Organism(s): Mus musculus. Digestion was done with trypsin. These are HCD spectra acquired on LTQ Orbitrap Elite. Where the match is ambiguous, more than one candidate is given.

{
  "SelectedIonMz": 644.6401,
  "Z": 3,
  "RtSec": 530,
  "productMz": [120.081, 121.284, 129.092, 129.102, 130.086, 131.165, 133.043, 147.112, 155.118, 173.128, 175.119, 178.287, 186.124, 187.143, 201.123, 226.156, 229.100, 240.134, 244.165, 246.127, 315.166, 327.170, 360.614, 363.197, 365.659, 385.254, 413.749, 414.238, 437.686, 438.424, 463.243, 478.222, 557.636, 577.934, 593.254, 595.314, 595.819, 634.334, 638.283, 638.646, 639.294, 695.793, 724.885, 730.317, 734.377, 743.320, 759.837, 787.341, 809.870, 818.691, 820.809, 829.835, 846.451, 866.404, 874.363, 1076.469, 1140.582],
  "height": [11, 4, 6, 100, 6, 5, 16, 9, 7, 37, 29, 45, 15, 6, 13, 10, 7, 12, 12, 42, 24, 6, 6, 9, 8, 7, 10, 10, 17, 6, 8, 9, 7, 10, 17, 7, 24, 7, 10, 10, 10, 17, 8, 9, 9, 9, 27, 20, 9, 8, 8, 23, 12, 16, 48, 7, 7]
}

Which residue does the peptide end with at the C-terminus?
R (arginine).

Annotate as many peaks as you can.
y1 175.119, y3 363.197, y4 478.222, y5 593.254, y6 730.317, y6^2 365.659, y7 787.341, y8 874.363, y8^2 437.686, y13^2 638.283, y14^2 695.793, y15^2 759.837, y17^2 866.404, y17^3 577.934, b2 201.123, b3 315.166, b4 414.238, a2 173.128, precursor-H2O^3 638.646

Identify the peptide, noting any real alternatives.
SLNVKDSGGTVSGHDDTSR 99%